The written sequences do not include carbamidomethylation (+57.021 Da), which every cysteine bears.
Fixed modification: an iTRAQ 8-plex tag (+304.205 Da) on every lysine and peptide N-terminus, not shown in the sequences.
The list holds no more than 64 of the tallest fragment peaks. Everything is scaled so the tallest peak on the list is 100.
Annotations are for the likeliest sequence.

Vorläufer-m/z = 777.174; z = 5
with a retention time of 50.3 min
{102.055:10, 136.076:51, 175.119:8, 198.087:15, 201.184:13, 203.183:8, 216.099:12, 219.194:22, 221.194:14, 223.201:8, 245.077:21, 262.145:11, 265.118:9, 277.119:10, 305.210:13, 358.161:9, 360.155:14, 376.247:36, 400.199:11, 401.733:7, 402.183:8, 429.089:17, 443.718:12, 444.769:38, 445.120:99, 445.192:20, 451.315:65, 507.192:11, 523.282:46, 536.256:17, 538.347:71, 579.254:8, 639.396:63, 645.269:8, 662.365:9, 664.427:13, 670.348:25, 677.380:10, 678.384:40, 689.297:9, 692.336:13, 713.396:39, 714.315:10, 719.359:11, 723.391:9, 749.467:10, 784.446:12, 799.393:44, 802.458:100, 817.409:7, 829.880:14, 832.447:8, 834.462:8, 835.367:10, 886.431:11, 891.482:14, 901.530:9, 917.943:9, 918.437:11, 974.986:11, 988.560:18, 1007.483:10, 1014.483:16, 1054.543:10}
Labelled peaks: 102.055 is imm E | 136.076 is imm Y | 198.087 is internal-SQ-H2O | 216.099 is internal-SQ | 245.077 is internal-ED | 265.118 is internal-YT | 277.119 is internal-FE | 305.210 is tag ion | 358.161 is internal-DEL | 360.155 is internal-PFD | 376.247 is b1 | 401.733 is y4++ | 402.183 is internal-IQC | 451.315 is y1 | 507.192 is internal-PFDM(ox) | 523.282 is b2 | 538.347 is y2 | 639.396 is y3 | 670.348 is b3 | 784.446 is y4-H2O | 799.393 is b4 | 802.458 is y4 | 886.431 is b5 | 901.530 is y5 | 988.560 is y6 | 1014.483 is b6
Candidate: AM(ox)FESQGEDELTPFDM(ox)SIQCIQSVYTSK (probable)
Formula: C153[13C]14H261N39[15N]2O58S3; Monoisotopic mass: 3880.8307 Da; Share of listed intensity explained: 54%; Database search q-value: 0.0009

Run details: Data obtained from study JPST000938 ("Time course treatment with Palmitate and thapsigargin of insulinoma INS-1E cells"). Sample origin: Rattus rattus. Sample details: material: INS-1E insulinoma cells; strain: INS-1E. Protease used: trypsin. Spectra were acquired by HCD fragmentation; the instrument was LTQ Orbitrap Velos.